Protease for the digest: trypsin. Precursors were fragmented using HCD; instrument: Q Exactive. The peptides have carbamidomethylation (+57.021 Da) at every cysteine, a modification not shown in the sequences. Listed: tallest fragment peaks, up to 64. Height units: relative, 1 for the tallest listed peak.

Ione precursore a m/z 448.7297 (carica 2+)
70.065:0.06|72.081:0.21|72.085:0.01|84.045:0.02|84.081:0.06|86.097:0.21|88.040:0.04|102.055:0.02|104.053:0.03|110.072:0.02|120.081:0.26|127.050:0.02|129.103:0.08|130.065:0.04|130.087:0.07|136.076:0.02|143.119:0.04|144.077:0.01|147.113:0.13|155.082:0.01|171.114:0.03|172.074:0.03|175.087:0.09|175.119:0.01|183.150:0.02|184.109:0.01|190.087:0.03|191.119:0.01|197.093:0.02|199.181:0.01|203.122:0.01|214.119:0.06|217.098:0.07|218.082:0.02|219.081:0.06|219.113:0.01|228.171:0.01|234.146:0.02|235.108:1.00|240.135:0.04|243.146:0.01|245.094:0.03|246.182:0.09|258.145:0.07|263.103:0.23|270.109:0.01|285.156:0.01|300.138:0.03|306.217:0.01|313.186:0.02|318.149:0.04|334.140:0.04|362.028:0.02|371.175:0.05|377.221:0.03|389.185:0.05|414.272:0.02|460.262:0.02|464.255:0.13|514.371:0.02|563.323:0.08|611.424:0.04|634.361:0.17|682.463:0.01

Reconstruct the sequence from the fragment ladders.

Precursor m/z = 448.7297, charge = 2+, neutral mass = 895.445 Da.

Stepping through the y ions from the C-terminus, beginning from water plus a proton (19.018):
y1 147.113: +128.095 = K
y2 246.182: +99.069 = V
y3 377.221: +131.039 = M
y4 464.255: +87.034 = S
y5 563.323: +99.068 = V
y6 634.361: +71.038 = A
End of the y ladder to MH+: 262.09 = possibly D + F, or M + M

The b ladder begins at 1.007 (a proton) and is read from the N-terminus:
b2 263.103: +262.096 = possibly D + F, or M + M
b3 334.140: +71.037 = A

The steps fix (262.096 Da)AVSMVK, where a mass stands for residues that they leave open.

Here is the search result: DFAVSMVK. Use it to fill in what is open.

262.096 = DF (calculated 262.095)
Its calculated mass is 895.447 Da, and the precursor gives 895.445.

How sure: secure, 99%
Labelled peaks:
mz,ion
72.081,V immonium
84.081,K-NH3 immonium
88.040,a1
104.053,M immonium
120.081,F immonium
129.103,y1-H2O
130.087,y1-NH3
143.119,internal AV-CO
147.113,y1
171.114,internal AV
191.119,internal FA-CO
219.081,internal SM
219.113,internal FA
228.171,y2-H2O
235.108,a2
240.135,internal AVS-H2O
245.094,b2-H2O
246.182,y2
258.145,internal AVS
263.103,b2
300.138,internal VSM-H2O
318.149,internal VSM
334.140,b3
377.221,y3
389.185,internal AVSM
464.255,y4
563.323,y5
634.361,y6